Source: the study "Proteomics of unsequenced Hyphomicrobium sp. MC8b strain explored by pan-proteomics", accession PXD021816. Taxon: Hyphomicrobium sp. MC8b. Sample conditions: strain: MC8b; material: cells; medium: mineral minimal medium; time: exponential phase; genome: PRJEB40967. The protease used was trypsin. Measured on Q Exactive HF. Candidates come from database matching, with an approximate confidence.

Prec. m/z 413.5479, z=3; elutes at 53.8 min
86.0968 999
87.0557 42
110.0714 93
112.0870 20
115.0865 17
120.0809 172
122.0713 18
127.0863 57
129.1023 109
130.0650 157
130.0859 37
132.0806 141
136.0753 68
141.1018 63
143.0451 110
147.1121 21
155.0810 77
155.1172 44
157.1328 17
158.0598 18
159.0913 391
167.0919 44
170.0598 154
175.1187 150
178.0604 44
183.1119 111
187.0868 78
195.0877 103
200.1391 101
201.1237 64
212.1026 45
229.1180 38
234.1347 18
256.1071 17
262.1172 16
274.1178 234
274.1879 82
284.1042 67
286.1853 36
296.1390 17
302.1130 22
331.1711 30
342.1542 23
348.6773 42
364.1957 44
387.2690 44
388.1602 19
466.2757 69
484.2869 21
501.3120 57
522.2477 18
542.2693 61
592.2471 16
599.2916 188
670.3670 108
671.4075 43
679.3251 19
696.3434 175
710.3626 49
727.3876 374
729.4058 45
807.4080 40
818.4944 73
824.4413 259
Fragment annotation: y1 +K at 147.1121; y3 +YR at 466.2757; y5 +GF at 670.3670; y6 +G at 727.3876; y6(2+) at 364.1957; y7 +P at 824.4413; b2 +ID at 229.1180; y1-H2O at 129.1023; y1-NH3 at 130.0859; y2-NH3 at 286.1853; y6-NH3 at 710.3626; y7-NH3 at 807.4080; a2 at 201.1237; internal PG-CO at 127.0863; internal PG at 155.0810; internal PGG at 212.1026; internal GGF at 262.1172; internal DW-CO at 274.1178; internal DW at 302.1130; imm(L/I) at 86.0968; imm(R-NH3) at 112.0870; imm(F) at 120.0809; imm(Y) at 136.0753; imm(W) at 159.0913
Best match: IDWPGGFYRK
How sure: very strong, 99%
Lower-ranked matches: none
Theoretical neutral mass: 1237.6244 Da
Precursor mass error: -2.0 ppm
Intensity explained: 56%
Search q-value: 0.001
Stretches of unproven order: I1-D2, G6-F7, Y8-R9